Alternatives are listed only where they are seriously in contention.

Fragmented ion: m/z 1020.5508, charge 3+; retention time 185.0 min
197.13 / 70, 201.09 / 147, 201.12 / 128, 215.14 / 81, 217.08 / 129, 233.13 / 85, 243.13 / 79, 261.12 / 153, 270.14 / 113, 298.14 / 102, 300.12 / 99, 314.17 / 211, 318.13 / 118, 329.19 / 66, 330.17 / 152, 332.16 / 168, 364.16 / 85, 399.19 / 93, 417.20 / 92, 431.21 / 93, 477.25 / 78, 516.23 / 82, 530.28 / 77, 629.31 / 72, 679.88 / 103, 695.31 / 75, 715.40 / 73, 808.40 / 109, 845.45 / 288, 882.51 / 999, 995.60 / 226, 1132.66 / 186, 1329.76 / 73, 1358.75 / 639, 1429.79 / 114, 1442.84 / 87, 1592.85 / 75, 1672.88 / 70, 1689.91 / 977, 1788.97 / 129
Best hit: VTSELLDSIAEIVPYAPEHLPQALNAIR [highly likely]
Calculated monoisotopic mass: 3058.6339 Da | Precursor error: -1.1 ppm | Matched intensity: 93% | Backbone bonds with an ion: 11 of 27 | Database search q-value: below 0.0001 | Species: Chlorobaculum tepidum | Measured neutral mass: 3058.631 Da
Interpreted peaks: 882.51 (y8+); 995.60 (y9+); 1132.66 (y10+); 1358.75 (y12+); 679.88 (y12++); 1429.79 (y13+); 715.40 (y13++); 1592.85 (y14+); 1689.91 (y15+); 845.45 (y15++); 1788.97 (y16+); 201.12 (b2+); 417.20 (b4+); 530.28 (b5+); 1672.88 (y15-NH3+); 270.14 (b3-H2O+); 399.19 (b4-H2O+); 197.13 (int. VP); 201.09 (int. AE); 215.14 (int. EL-CO); 217.08 (int. SE); 233.13 (int. PY-CO); 243.13 (int. EL); 261.12 (int. PY); 298.14 (int. APE); 300.12 (int. TSE-H2O); 314.17 (int. IAE); 318.13 (int. TSE); 330.17 (int. SEL); 332.16 (int. PYA); 364.16 (int. PEH); 431.21 (int. TSEL); 477.25 (int. PEHL); 695.31 (int. PYAPEH)

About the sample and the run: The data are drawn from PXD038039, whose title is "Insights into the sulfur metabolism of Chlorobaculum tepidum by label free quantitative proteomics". Derived from Chlorobaculum tepidum TLS. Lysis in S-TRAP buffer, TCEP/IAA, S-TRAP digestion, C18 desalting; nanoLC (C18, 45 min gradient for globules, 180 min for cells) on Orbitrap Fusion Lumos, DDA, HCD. Proteolysis: trypsin. Tandem mass spectra were obtained by HCD.